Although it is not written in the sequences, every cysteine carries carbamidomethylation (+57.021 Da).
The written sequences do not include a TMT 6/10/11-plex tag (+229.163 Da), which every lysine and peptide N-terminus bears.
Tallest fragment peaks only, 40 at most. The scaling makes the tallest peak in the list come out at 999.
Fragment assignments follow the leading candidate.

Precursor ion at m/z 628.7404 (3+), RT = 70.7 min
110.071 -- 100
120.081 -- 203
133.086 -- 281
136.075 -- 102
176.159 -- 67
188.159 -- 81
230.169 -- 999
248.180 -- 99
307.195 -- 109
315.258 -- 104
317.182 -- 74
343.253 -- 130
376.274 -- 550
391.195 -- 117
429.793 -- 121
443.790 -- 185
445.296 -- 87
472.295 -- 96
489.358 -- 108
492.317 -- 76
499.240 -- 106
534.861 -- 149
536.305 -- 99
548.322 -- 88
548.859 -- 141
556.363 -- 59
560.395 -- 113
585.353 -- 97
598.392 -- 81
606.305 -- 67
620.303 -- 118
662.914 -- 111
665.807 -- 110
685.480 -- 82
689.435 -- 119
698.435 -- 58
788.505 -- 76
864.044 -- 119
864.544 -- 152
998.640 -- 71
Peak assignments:
y1: 376.274
y2: 489.358
y3: 560.395
y4: 689.435
y5: 788.505
y7: 998.640
b1: 343.253
b4 2+: 443.790
b5 2+: 492.317
b6 2+: 548.859
b7 2+: 598.392
b8 2+: 662.914
b9 2+: 698.435
a1: 315.258
whole tag: 230.169
Putative peptide: LGKEPLVEALK - 99%
PTMs: only the fixed ones
Formula: C79[13C]12H157N16[15N]3O22
Theoretical neutral mass: 1883.2064 Da
Precursor mass error: -3.7 ppm
Cleavages seen: 8 of 10
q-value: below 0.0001
Source protein: Testis-expressed protein 2 (Tex2, Q6ZPJ0)
Position in protein: 918-928
Organism: Mus musculus
Observed mass: 1883.199 Da

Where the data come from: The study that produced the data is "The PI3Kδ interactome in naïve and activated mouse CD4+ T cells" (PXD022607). Biological source: Mus musculus. Experimental condition: material: CD4+ T cell blasts; extract: streptavidin affinity purification; mixed: p110δ-AviTag vs control pull-down, unstimulated vs TCR-stimulated. Proteolysis: trypsin. Which instrument and fragmentation? Q Exactive Plus and HCD.